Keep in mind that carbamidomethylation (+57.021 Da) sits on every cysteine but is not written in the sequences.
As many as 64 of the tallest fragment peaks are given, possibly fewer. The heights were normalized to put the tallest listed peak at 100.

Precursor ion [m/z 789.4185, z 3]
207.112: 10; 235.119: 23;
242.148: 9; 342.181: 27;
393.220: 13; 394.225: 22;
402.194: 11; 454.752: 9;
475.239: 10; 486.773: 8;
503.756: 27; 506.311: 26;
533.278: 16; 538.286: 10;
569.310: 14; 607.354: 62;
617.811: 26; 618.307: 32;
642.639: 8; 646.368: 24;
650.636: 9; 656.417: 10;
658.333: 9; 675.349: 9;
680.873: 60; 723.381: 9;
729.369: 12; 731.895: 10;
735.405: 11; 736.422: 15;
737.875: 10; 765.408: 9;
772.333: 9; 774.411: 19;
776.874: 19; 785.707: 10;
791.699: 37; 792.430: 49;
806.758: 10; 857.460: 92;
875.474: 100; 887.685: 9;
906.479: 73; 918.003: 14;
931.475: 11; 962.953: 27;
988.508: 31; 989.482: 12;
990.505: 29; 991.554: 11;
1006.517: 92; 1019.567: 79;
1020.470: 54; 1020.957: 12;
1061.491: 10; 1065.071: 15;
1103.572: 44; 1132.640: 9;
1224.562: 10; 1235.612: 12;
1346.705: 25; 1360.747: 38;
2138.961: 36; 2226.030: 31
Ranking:
- HPGAGLIQTMPMIINGQTIFAR 99%
Mods: none
Monoisotopic mass: 2365.2399 Da
Precursor mass error: -2.6 ppm
Share of listed intensity explained: 63%
Cleavages seen: 15 of 21
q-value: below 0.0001
From protein: Glucans biosynthesis glucosyltransferase H (opgH, B8GX72)
Protein positions: 265-286
Measured neutral mass: 2365.234 Da
Stretches of unproven order: H1-P2, G3-L6, F20-R22
Peak assignments: 235.12: b2; 242.15: int IQ; 393.22: y3; 402.19: b5-H2O; 503.76: b10++; 506.31: y4; 533.28: b6; 569.31: int PMIIN; 607.35: y5; 617.81: b12++; 618.31: b12++ isotope; 646.37: b7; 680.87: y12++; 735.41: y6; 737.88: y13-NH3++; 774.41: b8; 792.43: y7; 857.46: b9-H2O; 875.47: b9; 906.48: y8; 988.51: b10-H2O; 989.48: b10-NH3; 1006.52: b10; 1019.57: y9; 1103.57: b11; 1132.64: y10; 1360.75: y12

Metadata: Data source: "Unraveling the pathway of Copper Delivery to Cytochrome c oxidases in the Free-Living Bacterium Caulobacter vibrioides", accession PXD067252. The sample under study is from Caulobacter vibrioides NA1000. Conditions of this sample: strain: NA1000; material: whole cells. The digest was prepared with trypsin. The spectra were recorded on timsTOF Pro.